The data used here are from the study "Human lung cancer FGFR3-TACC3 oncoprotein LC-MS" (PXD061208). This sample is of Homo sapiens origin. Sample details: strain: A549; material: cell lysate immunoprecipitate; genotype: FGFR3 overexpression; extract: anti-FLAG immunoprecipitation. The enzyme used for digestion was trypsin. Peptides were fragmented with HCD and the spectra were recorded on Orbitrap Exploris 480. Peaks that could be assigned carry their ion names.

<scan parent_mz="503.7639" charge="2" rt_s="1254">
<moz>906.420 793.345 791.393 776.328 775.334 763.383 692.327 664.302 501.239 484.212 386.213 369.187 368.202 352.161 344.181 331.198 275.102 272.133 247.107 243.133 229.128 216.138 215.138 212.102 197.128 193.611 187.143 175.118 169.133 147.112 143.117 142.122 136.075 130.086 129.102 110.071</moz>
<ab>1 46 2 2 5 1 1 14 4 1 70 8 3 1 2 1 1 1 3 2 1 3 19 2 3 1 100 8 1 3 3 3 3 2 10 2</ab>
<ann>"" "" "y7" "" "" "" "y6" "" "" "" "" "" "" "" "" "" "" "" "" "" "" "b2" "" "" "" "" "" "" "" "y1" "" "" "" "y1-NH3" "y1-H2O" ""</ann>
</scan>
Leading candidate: SKVGDMLEK
Confidence: 90%
Modifications: none | Mass error: -3.2 ppm | Source protein: PCI domain-containing protein 2 (PCID2, Q5JVF3) | Protein positions: 132-140 | Species: Homo sapiens